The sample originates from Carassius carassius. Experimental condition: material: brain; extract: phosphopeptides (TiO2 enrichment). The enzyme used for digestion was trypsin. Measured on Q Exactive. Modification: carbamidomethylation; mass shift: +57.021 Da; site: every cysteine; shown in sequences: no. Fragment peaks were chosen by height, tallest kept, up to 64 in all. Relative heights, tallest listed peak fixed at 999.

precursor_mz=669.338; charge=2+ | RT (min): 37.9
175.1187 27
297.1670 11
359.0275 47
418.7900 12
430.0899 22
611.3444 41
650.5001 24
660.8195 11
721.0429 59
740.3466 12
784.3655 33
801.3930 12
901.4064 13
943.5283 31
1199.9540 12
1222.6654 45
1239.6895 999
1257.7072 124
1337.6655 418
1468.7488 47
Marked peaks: 175.1187: y1+ +R | 943.5283: y9+ | 297.1670: b3-H3PO4+ | 660.8195: parent-NH3++ | 1337.6655: parent+
Candidate: RAS(ph)GNVASLVQR
ID confidence: about even, 60%